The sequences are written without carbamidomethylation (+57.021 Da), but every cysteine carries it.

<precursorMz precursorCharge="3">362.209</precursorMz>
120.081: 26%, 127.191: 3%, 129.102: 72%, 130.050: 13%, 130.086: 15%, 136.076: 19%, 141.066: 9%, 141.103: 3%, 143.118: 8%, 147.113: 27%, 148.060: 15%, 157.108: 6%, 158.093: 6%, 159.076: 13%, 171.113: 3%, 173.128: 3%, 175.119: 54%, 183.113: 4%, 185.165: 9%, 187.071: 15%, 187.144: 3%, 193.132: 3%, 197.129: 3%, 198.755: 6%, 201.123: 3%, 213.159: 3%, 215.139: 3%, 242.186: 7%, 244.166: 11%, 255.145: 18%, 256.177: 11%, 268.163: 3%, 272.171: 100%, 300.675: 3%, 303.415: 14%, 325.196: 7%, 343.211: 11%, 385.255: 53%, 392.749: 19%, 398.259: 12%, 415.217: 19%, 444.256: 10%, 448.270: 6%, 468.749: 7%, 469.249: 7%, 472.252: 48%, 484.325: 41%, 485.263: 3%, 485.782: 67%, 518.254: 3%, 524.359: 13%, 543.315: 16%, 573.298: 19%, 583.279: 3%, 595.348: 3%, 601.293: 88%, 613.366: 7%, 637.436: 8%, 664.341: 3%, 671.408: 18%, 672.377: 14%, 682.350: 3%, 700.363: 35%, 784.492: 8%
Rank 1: RVSEEVLPR
Confidence: uncertain, 50%
Also possible: RVSEEVIPR (uncertain, 50%)
The I/L forms fit the peaks equally well.
Peaks accounted for under the best match: 120.081 b2-NH3++, 157.108 y1-H2O, 158.093 y1-NH3, 175.119 y1, 185.165 VL-CO internal, 193.132 y3++, 213.159 VL internal, 255.145 y2-NH3, 256.177 b2, 272.171 y2, 325.196 b3-H2O, 343.211 b3, 385.255 y3, 444.256 a4, 472.252 b4, 484.325 y4, 573.298 a5, 583.279 b5-H2O, 601.293 b5, 613.366 y5, 682.350 b6-H2O, 700.363 b6

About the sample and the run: Biological source: Stylophora pistillata. Protease: trypsin. Frag. method: HCD.